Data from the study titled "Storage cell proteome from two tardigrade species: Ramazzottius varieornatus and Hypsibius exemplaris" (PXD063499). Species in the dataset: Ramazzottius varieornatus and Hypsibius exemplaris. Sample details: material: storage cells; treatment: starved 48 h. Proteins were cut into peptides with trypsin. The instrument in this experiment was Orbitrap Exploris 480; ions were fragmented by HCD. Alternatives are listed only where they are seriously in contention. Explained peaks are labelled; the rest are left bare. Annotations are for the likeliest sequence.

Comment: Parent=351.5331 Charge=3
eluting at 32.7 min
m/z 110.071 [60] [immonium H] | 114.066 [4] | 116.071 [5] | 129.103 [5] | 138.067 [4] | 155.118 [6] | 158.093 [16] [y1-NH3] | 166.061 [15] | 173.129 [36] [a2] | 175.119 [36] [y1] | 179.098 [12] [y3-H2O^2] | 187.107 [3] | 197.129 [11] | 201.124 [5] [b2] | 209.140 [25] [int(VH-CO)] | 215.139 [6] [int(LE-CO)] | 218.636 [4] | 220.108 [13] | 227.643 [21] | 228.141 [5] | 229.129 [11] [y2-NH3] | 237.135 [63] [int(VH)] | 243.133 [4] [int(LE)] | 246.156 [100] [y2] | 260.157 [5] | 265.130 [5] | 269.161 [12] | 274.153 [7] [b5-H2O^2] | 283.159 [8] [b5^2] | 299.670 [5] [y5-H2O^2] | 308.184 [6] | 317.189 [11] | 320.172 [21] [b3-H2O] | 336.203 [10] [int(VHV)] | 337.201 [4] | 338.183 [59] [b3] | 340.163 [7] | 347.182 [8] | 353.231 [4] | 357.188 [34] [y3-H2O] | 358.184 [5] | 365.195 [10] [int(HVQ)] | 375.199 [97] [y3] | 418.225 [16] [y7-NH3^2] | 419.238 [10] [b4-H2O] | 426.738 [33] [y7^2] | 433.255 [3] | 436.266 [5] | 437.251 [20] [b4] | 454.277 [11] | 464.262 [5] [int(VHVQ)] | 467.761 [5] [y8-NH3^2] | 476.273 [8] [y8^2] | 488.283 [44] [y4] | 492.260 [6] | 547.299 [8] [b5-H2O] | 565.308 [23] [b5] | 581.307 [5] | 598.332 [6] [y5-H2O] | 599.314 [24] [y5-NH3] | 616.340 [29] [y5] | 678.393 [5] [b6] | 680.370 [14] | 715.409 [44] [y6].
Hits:
- TVHVQLEAR - almost certain, 99%
PTMs: none; Share of listed intensity explained: 81%; Organism: Ramazzottius varieornatus; Neutral mass: 1051.577 Da; Stretches of unproven order: none